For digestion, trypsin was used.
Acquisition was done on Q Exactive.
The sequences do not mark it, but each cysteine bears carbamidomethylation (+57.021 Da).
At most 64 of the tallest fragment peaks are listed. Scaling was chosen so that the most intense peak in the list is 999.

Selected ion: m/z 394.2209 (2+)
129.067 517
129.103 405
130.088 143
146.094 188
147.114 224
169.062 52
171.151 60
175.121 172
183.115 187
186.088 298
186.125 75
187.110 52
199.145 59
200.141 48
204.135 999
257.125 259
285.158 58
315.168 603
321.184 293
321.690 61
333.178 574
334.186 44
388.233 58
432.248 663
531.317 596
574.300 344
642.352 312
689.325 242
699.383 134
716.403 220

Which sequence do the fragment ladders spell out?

For the precursor at m/z 394.2209 in charge state 2+, the neutral mass is 786.427 Da.

Here is the y series, read from the C-terminus and starting from water plus a proton (19.018):
y1 147.114: +128.096 = K
y2 204.135: +57.021 = G
y3 333.178: +129.043 = E
y4 432.248: +99.070 = V
y5 531.317: +99.069 = V
y7 716.403: +185.086 = a gap that fits A + N, or G + Q (order open)
Difference between MH+ and the last y ion: 71.03 = A

Take a proton (1.007) as the start and read the b series from the N-terminus:
b? 129.067: +128.060 = a gap that fits Q, or A + G (order open)
b? 257.125: +128.058 = Q

Joining the ladders at b 129.067 and y 716.403: 57.03 = G

The sequence assigned to this spectrum is AGQVVEGK, and its computed mass is 786.424 Da.

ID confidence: firm, 99%
Peak labels: 204.135 is y2 | 432.248 is y4 | 315.168 is y3-H2O | 531.317 is y5 | 333.178 is y3 | 129.067 is b2 | 129.103 is y1-H2O | 642.352 is y6-NH3 | 186.088 is internal GQ | 321.184 is y6-H2O²⁺ | 257.125 is b3 | 147.114 is y1 | 716.403 is y7 | 130.088 is y1-NH3 | 699.383 is y7-NH3 | 186.125 is y2-H2O | 171.151 is internal VV-CO | 199.145 is internal VV | 285.158 is internal GQV | 187.110 is y2-NH3